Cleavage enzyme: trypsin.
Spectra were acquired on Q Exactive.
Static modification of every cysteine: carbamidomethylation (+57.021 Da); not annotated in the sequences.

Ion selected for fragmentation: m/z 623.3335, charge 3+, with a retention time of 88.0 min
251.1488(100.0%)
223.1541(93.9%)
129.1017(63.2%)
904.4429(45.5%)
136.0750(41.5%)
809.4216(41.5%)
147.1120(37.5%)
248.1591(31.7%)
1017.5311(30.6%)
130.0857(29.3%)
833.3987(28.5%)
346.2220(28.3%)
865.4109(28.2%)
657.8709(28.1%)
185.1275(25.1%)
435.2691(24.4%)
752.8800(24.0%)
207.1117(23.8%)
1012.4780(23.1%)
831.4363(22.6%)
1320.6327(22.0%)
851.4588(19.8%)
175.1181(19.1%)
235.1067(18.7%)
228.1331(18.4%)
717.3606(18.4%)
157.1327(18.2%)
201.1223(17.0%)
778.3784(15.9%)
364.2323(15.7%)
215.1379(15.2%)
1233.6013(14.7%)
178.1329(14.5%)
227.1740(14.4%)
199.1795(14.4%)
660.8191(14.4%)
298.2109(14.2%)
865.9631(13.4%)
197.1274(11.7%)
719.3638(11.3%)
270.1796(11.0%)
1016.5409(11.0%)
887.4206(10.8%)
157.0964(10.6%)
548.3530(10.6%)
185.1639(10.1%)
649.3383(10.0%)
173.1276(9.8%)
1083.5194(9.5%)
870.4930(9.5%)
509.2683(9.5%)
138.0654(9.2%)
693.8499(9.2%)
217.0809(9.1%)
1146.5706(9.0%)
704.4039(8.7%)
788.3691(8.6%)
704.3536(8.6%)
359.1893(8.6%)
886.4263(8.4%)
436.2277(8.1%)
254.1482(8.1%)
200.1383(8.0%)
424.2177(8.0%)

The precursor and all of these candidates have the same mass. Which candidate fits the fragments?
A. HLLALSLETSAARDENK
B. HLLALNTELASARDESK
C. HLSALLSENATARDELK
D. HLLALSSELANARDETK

HLLALSSELANARDETK, candidate D. The matched b and y ions number 12 for A, 11 for B, 9 for C and 20 for D.

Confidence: secure
Marked peaks:
y(1)-H2O: 129.10
y(1)-NH3: 130.09
y(1): 147.11
internal LA-CO: 157.13
internal LS-CO: 173.13
internal LA: 185.13
internal LL-CO: 199.18
internal LS: 201.12
internal SE: 217.08
a(2): 223.15
internal LL: 227.17
y(2): 248.16
b(2): 251.15
internal LLA: 298.21
b(3)-H2O: 346.22
y(3)-H2O: 359.19
b(3): 364.23
b(4): 435.27
y(9)^2: 509.27
b(5): 548.35
y(12)^2: 660.82
b(7)-H2O: 704.40
y(13)^2: 717.36
y(6): 719.36
y(14)^2: 752.88
y(15)^2: 809.42
y(7): 833.40
b(8): 851.46
y(16)^2: 865.96
y(8)-H2O: 886.43
y(8)-NH3: 887.42
y(8): 904.44
y(9): 1017.53
y(10): 1146.57
y(11): 1233.60
y(12): 1320.63